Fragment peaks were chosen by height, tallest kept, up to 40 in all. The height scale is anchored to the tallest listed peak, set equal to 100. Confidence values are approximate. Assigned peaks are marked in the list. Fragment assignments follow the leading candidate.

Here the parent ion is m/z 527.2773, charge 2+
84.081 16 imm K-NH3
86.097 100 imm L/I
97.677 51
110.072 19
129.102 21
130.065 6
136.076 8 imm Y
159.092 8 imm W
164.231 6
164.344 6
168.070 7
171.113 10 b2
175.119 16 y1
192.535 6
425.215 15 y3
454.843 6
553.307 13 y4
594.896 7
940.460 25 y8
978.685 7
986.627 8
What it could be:
1) IGGSWKYSR	99%
PTMs: none | Error: -0.3 ppm | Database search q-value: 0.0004 | Neutral mass: 1052.540 Da

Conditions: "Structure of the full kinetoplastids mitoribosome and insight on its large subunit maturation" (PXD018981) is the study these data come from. Species listed for the study: Leishmania tarentolae and Trypanosoma cruzi cruzi. Enzymatic digestion was performed using trypsin. The fragmentation method was HCD, and the measurements were made on Q Exactive.